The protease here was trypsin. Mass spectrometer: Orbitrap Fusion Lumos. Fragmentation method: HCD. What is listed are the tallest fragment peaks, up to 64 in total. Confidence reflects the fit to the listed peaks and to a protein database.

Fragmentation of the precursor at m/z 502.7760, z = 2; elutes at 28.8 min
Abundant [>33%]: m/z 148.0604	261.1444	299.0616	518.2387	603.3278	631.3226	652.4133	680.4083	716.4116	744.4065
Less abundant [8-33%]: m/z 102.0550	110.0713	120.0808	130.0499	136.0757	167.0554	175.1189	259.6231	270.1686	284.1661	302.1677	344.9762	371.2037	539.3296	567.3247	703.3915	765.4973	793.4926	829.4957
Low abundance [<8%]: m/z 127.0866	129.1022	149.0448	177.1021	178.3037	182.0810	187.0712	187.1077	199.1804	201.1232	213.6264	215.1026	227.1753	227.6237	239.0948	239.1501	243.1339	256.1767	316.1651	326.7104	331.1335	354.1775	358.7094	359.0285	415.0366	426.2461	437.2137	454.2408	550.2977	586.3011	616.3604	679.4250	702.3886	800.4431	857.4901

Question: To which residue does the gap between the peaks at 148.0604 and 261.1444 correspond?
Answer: With a residue mass of 113.0841, leucine or isoleucine (L/I) matches the gap of 113.0840.

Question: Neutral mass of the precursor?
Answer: It comes to 1003.537 Da, via (m/z − 1.00728) × 2.

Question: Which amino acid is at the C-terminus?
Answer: The residue is glutamate (E).

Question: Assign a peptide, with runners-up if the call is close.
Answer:
- VRDM[+15.9949]LILE (0.99)

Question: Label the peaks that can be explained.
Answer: 631.32 -> b5 | 603.33 -> a5 | 716.41 -> a6 | 518.24 -> b4 | 148.06 -> y1 | 744.41 -> b6 | 261.14 -> y2 | 680.41 -> b6-CH4SO | 567.32 -> b5-CH4SO | 130.05 -> y1-H2O | 259.62 -> b4^2 | 829.50 -> a7 | 371.20 -> b3 | 793.49 -> b7-CH4SO | 102.06 -> imm(E) | 454.24 -> b4-CH4SO | 857.49 -> b7 | 239.15 -> b2-NH3 | 316.17 -> b5^2 | 243.13 -> y2-H2O | 256.18 -> b2 | 354.18 -> b3-NH3

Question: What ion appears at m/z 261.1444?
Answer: m/z 261.1444 is assigned as y2, that is, the last 2 residues (LE), charge 1+.

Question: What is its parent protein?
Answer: Tyrosinase copper-binding domain-containing protein (O3P69_015331, A0AAW0T4M2), residues 339 to 346; the same sequence is also encoded elsewhere (other genes: 6).

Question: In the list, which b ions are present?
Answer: b2, b3, b4, b5, b6 and b7.